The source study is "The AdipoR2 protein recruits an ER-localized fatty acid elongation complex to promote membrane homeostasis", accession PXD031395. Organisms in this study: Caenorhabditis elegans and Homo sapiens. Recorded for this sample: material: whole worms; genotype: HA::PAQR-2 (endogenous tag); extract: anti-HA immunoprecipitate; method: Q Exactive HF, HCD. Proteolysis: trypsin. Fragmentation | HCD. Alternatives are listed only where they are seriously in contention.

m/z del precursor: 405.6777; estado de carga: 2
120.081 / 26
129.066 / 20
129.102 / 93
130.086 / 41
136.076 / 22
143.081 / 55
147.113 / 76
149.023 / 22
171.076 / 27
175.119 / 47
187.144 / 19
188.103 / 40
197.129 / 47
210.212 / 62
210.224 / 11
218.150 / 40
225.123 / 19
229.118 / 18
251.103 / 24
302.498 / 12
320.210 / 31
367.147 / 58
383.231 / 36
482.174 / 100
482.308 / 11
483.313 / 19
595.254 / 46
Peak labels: 147.113 is y1, 218.150 is y2, 367.147 is y3, 482.174 is y4, 595.254 is y5, 129.102 is y1-H2O, 130.086 is y1-NH3, 188.103 is a2
Putative peptide: NTLDC[Methylthio]AK
Chance of being right: 99%
Formula: C31H55N9O12S2; Bonds covered: 5 of 6; Organism: Caenorhabditis elegans; Observed mass: 809.341 Da; Residues the ladder does not order: N1-T2